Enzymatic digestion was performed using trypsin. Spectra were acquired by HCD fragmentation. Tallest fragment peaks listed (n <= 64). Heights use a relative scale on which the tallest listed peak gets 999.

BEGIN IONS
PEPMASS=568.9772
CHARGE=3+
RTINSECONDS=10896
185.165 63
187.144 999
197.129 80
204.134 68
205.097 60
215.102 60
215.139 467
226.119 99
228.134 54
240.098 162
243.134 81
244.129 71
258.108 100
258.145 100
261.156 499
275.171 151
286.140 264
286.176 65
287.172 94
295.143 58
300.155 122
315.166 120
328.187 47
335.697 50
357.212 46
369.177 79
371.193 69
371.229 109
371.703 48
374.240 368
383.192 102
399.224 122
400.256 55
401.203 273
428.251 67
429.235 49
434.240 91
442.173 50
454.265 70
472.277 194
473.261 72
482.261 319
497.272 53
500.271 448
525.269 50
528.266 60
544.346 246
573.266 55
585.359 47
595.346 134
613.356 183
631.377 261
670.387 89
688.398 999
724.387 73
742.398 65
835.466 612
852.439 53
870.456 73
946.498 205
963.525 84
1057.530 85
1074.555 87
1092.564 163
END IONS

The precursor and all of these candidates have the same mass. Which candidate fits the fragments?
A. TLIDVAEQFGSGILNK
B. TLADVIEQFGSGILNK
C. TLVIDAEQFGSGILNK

Option: B; peptide: TLADVIEQFGSGILNK.

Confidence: 99%
Assignments: 187.144 = a2, 688.398 = y7, 835.466 = y8, 261.156 = y2, 215.139 = b2, 500.271 = b5, 374.240 = y3, 482.261 = y9++, 401.203 = b4, 286.140 = int ADV, 631.377 = y6, 544.346 = y5, 946.498 = y9-NH3, 472.277 = a5, 613.356 = b6, 1092.564 = y10, 240.098 = int EQ-H2O, 595.346 = b6-H2O, 300.155 = int LAD, 399.224 = int LADV, 315.166 = int GSGI, 371.229 = int SGIL, 383.192 = b4-H2O, 258.145 = int SGI, 258.108 = int EQ, 670.387 = y7-H2O, 1074.555 = b10, 963.525 = y9, 243.134 = int IE, 197.129 = b2-H2O, 870.456 = b8, 724.387 = b7-H2O, 473.261 = y9-H2O++, 244.129 = y2-NH3, 371.193 = int IEQ, 286.176 = b3, 742.398 = b7, 205.097 = int FG, 215.102 = int DV, 228.134 = int LN, 852.439 = b8-H2O, 335.697 = y7-H2O++, 328.187 = int DVI, 585.359 = a6, 357.212 = y3-NH3